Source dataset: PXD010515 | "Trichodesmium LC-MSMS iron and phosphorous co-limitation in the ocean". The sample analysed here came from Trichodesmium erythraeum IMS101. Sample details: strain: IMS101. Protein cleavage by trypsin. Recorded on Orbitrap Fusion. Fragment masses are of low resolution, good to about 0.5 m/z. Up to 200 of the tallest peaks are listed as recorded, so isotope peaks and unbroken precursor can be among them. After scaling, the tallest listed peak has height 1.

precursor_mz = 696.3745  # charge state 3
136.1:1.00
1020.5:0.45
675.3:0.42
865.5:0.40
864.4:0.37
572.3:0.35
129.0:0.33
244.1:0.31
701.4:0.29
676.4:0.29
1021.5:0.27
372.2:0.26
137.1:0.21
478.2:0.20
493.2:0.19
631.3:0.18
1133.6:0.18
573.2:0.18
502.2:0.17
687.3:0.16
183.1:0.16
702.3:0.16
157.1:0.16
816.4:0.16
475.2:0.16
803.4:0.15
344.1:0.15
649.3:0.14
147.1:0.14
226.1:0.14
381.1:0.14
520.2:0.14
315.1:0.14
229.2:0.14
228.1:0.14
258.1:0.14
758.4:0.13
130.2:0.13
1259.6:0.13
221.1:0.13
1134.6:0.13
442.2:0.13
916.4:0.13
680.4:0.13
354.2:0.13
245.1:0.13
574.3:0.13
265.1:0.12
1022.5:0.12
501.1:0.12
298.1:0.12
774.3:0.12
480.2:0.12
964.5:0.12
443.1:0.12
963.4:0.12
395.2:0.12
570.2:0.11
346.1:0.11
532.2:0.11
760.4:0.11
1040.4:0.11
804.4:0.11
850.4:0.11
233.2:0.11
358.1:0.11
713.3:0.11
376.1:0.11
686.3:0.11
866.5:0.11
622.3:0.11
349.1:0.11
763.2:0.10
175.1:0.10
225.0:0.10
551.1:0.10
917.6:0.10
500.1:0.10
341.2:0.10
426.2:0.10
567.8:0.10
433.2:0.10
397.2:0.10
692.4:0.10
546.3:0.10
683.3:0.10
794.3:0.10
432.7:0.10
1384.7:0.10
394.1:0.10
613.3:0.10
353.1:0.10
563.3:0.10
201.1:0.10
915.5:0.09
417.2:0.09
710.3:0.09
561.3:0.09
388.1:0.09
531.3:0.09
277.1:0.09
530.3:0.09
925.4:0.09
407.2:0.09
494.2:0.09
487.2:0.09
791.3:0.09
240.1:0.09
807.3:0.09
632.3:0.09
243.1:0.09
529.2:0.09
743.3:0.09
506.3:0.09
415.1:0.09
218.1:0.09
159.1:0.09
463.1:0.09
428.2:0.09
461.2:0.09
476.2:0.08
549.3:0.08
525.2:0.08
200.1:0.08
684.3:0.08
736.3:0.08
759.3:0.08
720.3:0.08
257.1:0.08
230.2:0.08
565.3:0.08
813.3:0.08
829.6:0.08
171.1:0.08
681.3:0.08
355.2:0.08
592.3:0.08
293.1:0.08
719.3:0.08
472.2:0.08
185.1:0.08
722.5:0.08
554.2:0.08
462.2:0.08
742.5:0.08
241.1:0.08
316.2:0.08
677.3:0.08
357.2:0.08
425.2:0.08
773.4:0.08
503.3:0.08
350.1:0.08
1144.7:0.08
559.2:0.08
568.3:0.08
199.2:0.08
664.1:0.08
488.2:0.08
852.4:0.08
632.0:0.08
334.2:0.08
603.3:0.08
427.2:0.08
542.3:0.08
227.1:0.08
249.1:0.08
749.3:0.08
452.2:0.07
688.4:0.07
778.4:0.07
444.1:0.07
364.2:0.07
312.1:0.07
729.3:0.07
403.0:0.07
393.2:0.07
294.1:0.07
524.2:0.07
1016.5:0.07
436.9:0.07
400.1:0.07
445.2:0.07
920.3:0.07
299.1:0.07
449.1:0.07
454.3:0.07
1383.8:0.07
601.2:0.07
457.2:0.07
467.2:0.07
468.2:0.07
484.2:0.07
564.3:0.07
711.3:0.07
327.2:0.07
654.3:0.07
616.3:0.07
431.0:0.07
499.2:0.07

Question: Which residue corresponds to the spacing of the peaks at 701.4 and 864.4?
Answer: The gap equals 163.0 and corresponds to tyrosine (Y), which has a residue mass of 163.1.

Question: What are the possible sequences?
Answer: YGQEILSYLGVYETVKPK, 0.99

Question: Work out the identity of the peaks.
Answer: y1-H2O+ at 129.0 | imm. Y at 136.1 | y1+ at 147.1 | b2+ at 221.1 | y2-H2O+ at 226.1 | y2+ at 244.1 | b3+ at 349.1 | y3-H2O+ at 354.2 | y3+ at 372.2 | y4-NH3+ at 454.3 | b4+ at 478.2 | y5+ at 572.3 | b11-H2O++ at 603.3 | y6-H2O+ or y12-H2O++ at 683.3 | b6-H2O+ at 686.3 | b6-NH3+ at 687.3 | b6-NH3+ iso1 at 688.4 | y12++ at 692.4 | y6+ at 701.4 | y6+ iso1 at 702.3 | b13++ at 758.4 | b7-H2O+ at 773.4 | b7-NH3+ at 774.3 | b7+ at 791.3 | y7+ at 864.4 | y8+ at 963.4 | y9+ at 1020.5 | y9+ iso1 at 1021.5 | y10+ at 1133.6 | y10+ iso1 at 1134.6 | y12+ at 1383.8